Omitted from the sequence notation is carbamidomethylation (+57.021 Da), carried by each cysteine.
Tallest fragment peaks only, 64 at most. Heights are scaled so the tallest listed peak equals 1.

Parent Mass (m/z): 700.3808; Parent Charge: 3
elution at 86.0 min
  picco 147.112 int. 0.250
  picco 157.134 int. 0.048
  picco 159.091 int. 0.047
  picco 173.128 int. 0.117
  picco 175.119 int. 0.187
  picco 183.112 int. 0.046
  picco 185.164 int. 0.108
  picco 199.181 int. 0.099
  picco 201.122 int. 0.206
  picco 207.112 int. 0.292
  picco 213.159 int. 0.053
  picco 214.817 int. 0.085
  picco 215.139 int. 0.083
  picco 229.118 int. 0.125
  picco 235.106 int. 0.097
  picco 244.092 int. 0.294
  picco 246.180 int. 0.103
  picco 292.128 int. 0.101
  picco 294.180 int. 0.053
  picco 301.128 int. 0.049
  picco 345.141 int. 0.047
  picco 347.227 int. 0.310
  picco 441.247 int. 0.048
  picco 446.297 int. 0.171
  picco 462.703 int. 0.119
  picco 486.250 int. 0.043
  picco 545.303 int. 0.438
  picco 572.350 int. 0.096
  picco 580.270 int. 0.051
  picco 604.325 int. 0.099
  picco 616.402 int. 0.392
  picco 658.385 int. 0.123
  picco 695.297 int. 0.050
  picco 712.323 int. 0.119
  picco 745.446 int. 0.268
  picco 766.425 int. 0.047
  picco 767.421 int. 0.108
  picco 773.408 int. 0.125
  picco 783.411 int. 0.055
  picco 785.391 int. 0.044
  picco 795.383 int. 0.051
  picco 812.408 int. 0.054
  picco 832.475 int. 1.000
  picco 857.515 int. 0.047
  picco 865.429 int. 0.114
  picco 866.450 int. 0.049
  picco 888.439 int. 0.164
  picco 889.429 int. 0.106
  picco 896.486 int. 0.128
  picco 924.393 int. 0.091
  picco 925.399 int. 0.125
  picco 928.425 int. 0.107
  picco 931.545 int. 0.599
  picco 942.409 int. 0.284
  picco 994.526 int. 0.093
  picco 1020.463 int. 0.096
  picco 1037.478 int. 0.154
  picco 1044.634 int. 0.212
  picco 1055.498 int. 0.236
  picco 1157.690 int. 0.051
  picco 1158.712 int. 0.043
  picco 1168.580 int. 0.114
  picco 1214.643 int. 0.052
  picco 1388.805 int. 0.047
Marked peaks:
  147.11 y1
  246.18 y2
  347.23 y3
  446.30 y4
  616.40 y6
  745.45 y7
  832.48 y8
  931.55 y9
  1044.63 y10
  244.09 b2
  345.14 b3
  712.32 b7
  942.41 b9
  1055.50 b10
  1168.58 b11
  215.14 y4-NH3^2
  695.30 b7-NH3
  924.39 b9-H2O
  925.40 b9-NH3
  1037.48 b10-H2O
  173.13 int VT-CO
  183.11 int VT-H2O
  185.16 int LV-CO
  201.12 int VT
  213.16 int LV
Best match: DQTGPNVTELLVSEGLVTVK, 0.99
Mods: none
Molecular formula: C91H155N23O33
Calculated monoisotopic mass: 2098.1158 Da
Bonds covered: 13 of 19
Residues whose order the peaks leave open: D1-Q2, G4-V7, T8-E9, G15-L16

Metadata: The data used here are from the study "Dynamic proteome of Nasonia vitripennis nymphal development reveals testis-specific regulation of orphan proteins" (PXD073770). The material is from Nasonia vitripennis. Protein digestion was performed with trypsin. Source instrument: Q Exactive HF.